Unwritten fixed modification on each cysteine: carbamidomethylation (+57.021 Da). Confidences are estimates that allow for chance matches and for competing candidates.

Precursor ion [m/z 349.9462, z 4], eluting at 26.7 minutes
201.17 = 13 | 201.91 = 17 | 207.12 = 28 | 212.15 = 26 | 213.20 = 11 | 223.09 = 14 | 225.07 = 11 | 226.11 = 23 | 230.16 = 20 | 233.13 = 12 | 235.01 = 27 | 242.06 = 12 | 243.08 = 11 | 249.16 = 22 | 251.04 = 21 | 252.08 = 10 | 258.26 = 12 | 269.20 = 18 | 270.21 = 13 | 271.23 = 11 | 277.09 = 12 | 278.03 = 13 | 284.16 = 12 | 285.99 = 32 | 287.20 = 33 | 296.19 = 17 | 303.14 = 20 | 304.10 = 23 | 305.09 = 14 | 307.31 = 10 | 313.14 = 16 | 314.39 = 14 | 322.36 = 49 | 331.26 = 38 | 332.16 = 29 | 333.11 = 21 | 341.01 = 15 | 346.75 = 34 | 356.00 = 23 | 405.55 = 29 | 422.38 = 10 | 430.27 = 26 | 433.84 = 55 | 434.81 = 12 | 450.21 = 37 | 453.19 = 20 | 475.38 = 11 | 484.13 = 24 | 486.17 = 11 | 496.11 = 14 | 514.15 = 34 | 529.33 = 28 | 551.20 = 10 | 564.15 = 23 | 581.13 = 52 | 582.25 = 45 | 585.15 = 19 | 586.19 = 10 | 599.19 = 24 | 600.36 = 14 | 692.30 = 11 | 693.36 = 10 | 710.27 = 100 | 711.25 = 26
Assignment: KTTVTGVEMFRK
Confidence in the match: firm
Alternatives: none close
Modifications: none
Molecular formula: C61H105N17O18S
Error: +0.9 ppm
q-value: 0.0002
Species: Bacillus subtilis
Residues whose order the peaks leave open: K1-T2, G6-V7, F10-K12
Explained peaks: y3 (450.21), y4 (581.13), y5 (710.27), y7^2 (433.84), b2 (230.16), b3 (331.26), b4 (430.27), b3-H2O (313.14), y2 or a3 (303.14), y5 isotope (711.25)

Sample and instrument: The biological source of the sample is Bacillus subtilis subsp. subtilis NCIB 3610 = ATCC 6051 = DSM 10. Conditions of this sample: strain: NCIB 3610; material: pellicle biofilm cells; time: 32 h. Proteins were cut into peptides with trypsin. Acquired with HCD fragmentation. The fragment scans are low resolution (about ±0.5 m/z).